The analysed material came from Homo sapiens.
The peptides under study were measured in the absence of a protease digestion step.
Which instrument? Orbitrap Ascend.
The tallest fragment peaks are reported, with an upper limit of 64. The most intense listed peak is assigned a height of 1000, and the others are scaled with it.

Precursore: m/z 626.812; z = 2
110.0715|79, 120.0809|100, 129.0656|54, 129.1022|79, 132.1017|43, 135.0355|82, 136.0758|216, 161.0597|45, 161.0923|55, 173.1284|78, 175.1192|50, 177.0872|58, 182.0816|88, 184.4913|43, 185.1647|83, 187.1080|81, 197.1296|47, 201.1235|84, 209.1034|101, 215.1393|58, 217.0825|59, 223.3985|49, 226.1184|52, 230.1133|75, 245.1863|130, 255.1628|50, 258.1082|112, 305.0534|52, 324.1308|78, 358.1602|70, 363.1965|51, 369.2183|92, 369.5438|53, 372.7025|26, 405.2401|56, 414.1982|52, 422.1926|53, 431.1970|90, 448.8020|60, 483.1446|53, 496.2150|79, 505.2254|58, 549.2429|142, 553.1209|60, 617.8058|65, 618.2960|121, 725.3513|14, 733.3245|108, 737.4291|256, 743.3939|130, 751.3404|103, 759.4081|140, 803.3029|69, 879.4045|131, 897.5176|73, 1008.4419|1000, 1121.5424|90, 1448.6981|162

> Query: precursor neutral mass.
From (m/z − 1.00728) × 2 we get 1251.609 Da.

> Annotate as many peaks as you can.
y1 +L (132.1017) | y2 +L (245.1863) | b2 +AH (209.1034) | b3 +D (324.1308) | b5 +PQ (549.2429) | b7 +TT (751.3404) | b8 +Q (879.4045) | b9 +E (1008.4419) | b7-H2O (733.3245) | b8-H2O 2+ (431.1970) | b9-NH3 2+ (496.2150) | precursor-H2O 2+ (617.8058) | precursor-NH3 2+ (618.2960) | internal-PQ (226.1184) | internal-QT (230.1133) | internal-QE (258.1082) | immonium H (110.0715)

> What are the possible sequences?
AHDPQTTQELL (prob. 0.99)

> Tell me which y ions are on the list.
y1 and y2.

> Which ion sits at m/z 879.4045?
It is b8 at m/z 879.4045: the first 8 residues (AHDPQTTQ), charge 1+.

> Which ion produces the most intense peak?
That peak, m/z 1008.4419, is b9: the first 9 residues (AHDPQTTQE), charge 1+.